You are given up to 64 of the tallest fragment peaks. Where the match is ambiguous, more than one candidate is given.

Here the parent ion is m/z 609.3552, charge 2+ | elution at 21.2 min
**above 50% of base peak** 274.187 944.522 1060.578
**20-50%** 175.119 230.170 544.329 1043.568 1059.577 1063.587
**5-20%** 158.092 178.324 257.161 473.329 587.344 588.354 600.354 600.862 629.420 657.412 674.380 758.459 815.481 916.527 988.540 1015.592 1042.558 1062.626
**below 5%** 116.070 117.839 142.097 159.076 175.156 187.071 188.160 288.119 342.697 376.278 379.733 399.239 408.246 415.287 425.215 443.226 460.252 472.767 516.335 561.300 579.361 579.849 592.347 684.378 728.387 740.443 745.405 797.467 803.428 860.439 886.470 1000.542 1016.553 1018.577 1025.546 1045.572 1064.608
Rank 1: (tmt)-KGEITGEVR (strong) or K(tmt)GEITGEVR (very weak)
Modified residues: a TMT 6/10/11-plex tag on the N-terminus; Monoisotopic mass: 1216.6978 Da; Precursor error: -1.6 ppm; Measured neutral mass: 1216.696 Da; Order not fixed by the main ion series: none
Marked peaks for the leading candidate: 158.092 (y1-NH3) | 159.076 (internal TG) | 175.119 (y1) | 187.071 (internal GE) | 230.170 (cleaved tag) | 257.161 (y2-NH3) | 274.187 (y2) | 288.119 (internal TGE) | 379.733 (b5++) | 399.239 (b6-H2O++) | 408.246 (b6++) | 415.287 (b2) | 443.226 (y4-NH3) | 460.252 (y4) | 472.767 (b7++) | 516.335 (a3) | 544.329 (b3) | 561.300 (y5) | 600.354 (precursor-H2O++) | 629.420 (a4) | 657.412 (b4) | 674.380 (y6) | 740.443 (b5-H2O) | 758.459 (b5) | 797.467 (b6-H2O) | 803.428 (y7) | 815.481 (b6) | 860.439 (y8) | 916.527 (a7) | 944.522 (b7)

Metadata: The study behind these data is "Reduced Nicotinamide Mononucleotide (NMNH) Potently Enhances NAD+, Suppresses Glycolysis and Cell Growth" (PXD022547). Biological source: Homo sapiens. Protein cleavage by trypsin. Instrument: Orbitrap Fusion Lumos (fragmentation by HCD).